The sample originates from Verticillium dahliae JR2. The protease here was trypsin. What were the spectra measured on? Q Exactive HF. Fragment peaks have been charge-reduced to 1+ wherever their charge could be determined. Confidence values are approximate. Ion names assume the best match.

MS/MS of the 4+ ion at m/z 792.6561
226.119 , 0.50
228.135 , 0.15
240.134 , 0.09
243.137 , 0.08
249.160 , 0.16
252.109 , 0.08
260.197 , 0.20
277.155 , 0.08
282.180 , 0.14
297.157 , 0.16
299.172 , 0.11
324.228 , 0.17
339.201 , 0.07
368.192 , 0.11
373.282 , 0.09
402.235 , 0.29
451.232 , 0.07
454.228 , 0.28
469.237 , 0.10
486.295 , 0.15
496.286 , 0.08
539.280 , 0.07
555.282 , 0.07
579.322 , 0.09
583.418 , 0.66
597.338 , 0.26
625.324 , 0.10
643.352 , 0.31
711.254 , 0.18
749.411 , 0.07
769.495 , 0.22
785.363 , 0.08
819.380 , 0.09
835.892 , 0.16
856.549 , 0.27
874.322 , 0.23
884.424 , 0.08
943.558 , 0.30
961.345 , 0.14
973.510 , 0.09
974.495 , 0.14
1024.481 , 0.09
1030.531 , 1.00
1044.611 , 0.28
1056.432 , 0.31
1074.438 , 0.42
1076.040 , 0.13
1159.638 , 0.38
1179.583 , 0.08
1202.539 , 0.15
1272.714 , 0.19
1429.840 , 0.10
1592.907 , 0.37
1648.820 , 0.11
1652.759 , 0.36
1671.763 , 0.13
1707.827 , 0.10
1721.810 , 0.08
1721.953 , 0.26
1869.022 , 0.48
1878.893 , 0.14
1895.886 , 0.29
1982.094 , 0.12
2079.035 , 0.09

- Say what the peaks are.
  260.197 y2 +LK | 373.282 y3 +L | 583.418 y5 +PL | 769.495 y6 +W | 943.558 y8 +SS | 1044.611 y9 +T | 1159.638 y10 +D | 1272.714 y11 +L | 749.411 y13(2+) +PQ | 1869.022 y17 | 711.254 b6 | 874.322 b7 +Y | 961.345 b8 +S | 1074.438 b9 +I | 1202.539 b10 +K | 785.363 b14(2+) | 835.892 b15(2+) +T | 884.424 b16(2+) +P | 1895.886 b17 +Q | 1056.432 b9-H2O | 1652.759 b15-H2O | 226.119 internal PQ | 297.157 internal PQA | 324.228 internal PLL | 339.201 internal PQL | 368.192 internal PQAA | 454.228 internal PQLD | 469.237 internal PQAAT

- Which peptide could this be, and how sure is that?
  HGEEEEYSIKPQAATPQLDTSSWPLLLK, probability 0.99

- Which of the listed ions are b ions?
  b6, b7, b8, b9, b10, b14, b15, b16 and b17.

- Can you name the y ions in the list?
  y2, y3, y5, y6, y8, y9, y10, y11, y13 and y17.

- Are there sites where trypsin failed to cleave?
  Missed sites: 0.